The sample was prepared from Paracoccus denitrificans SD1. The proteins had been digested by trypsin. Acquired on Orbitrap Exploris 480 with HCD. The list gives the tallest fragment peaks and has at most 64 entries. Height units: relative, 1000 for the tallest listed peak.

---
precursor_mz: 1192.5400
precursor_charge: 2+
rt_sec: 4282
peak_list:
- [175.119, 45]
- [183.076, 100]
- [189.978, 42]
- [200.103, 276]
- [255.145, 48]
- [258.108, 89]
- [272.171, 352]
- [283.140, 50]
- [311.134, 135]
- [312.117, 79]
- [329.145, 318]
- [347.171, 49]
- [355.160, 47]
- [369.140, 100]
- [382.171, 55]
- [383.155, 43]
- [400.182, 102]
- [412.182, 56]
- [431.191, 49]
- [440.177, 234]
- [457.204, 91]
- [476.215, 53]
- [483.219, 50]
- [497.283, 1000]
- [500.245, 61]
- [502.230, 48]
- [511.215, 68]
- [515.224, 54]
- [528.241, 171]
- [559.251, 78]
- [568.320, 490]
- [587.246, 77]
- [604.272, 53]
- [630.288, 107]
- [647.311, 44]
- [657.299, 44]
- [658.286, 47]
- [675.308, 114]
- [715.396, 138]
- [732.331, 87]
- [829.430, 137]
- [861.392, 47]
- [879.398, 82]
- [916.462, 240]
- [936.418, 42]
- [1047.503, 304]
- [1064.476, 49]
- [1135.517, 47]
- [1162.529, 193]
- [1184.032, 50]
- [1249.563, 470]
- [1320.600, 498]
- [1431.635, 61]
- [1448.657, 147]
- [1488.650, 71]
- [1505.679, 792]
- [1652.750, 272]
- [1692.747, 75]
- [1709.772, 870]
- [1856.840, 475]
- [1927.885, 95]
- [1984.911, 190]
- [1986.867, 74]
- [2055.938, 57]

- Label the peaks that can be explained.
  - 497.283: y4
- 1709.772: y16
- 1505.679: y14
- 1320.600: y12
- 568.320: y5
- 1856.840: y17
- 1249.563: y11
- 272.171: y2
- 329.145: b3
- 1047.503: y9
- 200.103: b2
- 1652.750: y15
- 916.462: y8
- 440.177: b5-NH3
- 1162.529: y10
- 1984.911: y19
- 528.241: b6
- 1448.657: y13
- 829.430: y7
- 311.134: b3-H2O
- 675.308: b7
- 400.182: b4
- 183.076: b2-NH3
- 1927.885: y18
- 457.204: b5
- 258.108: int QE
- 732.331: b8
- 879.398: b9
- 312.117: b3-NH3
- 1692.747: y16-NH3
- 1488.650: y14-NH3
- 511.215: b6-NH3
- 1431.635: y13-NH3
- 500.245: a6
- 2055.938: y20
- 382.171: b4-H2O
- 1184.032: precursor-NH3 2+
- 1064.476: b11
- 347.171: int AGAF
- 255.145: y2-NH3
- 861.392: b9-H2O
- 1135.517: b12
- 658.286: b7-NH3
- 175.119: y1
- 657.299: b7-H2O
- 647.311: a7
- 383.155: b4-NH3
- 936.418: b10

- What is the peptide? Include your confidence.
  1. AQEAGAFGFGQASDMSNFAPQPR [99%]

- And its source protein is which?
  Nucleoside-binding protein (Pden_1766, A1B2W9), residues 226 to 248.